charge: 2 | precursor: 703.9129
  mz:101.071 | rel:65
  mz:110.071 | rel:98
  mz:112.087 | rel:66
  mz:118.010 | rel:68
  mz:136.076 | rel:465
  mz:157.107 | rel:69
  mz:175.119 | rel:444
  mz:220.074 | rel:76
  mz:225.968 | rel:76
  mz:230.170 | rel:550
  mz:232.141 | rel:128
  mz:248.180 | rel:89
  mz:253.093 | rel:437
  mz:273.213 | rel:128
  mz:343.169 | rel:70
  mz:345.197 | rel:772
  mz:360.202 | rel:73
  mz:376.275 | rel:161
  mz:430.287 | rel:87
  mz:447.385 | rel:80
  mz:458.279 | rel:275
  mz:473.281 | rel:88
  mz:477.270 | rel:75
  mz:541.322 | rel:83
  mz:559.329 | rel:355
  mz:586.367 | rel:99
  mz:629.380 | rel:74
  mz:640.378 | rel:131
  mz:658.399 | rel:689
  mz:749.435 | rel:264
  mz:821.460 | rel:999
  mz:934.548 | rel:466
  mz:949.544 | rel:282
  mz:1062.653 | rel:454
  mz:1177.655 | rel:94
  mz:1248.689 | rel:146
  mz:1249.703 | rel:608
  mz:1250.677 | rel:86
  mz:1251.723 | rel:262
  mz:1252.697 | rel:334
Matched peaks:
101.071: imm(Q)
112.087: imm(R-NH3)
136.076: imm(Y)
157.107: y(1)-H2O
175.119: y(1)
230.170: cleaved tag
232.141: y(2)
343.169: y(3)-NH3
345.197: b(1)
360.202: y(3)
430.287: a(2)
458.279: b(2)
473.281: y(4)
477.270: int ITVY
541.322: b(3)-H2O
559.329: b(3)
586.367: y(5)
640.378: b(4)-H2O
658.399: b(4)
749.435: y(6)
821.460: b(5)
934.548: b(6)
949.544: y(8)
Suggested sequence: [TMT6plex]-DITVYLLQGR
Confidence in the match: 99%
Theoretical neutral mass: 1405.8132 Da; Explained intensity: 67%; Cleavages seen: 9 of 9; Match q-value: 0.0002; Source protein: Hepatocyte growth factor receptor (MET, P08581); Position in protein: 1291-1300; Organism: Homo sapiens; Peptide ends: one end was not made by the enzyme; Stretches of unproven order: none

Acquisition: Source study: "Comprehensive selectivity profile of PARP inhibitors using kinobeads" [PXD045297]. Origin (species): Homo sapiens. Sample conditions: material: lysate mix of HEK293, K-562, HepG2 cells and placenta; method: kinobeads pull-down, TMT labelled. Peptides were generated by digestion with trypsin.